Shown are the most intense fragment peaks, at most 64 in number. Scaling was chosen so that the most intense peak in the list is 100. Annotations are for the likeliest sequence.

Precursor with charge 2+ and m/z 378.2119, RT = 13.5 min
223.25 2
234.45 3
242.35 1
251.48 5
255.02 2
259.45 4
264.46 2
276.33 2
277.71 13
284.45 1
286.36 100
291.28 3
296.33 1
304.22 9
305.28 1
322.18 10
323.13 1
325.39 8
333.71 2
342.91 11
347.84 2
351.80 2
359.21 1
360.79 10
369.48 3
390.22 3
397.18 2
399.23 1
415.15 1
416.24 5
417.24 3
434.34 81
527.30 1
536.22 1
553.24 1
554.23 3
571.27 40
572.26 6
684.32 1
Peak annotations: 276.33 = y2+; 434.34 = y4+; 571.27 = y5+; 286.36 = y5++; 342.91 = y6++; 322.18 = b3+; 416.24 = y4-H2O+; 554.23 = y5-NH3+; 304.22 = b3-H2O+; 369.48 = precursor-H2O++; 572.26 = y5+ iso1
Candidate: ALHGTTR
Confidence: 0.99
Modified residues: none; Monoisotopic mass: 754.4086 Da; Explained intensity: 77%; Backbone bonds with an ion: 4 of 6; From protein: Large ribosomal subunit protein uL6 (rplF, P46898); Position in protein: 64-70; Organism: Bacillus subtilis

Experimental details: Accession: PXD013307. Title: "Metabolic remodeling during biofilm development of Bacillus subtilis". The sample comes from Bacillus subtilis subsp. subtilis NCIB 3610 = ATCC 6051 = DSM 10. Conditions of this sample: strain: NCIB 3610; material: pellicle biofilm cells; time: 32 h. The digest was prepared with trypsin. Fragmentation technique: HCD. Low-resolution MS/MS; allow 0.5 m/z on fragment masses.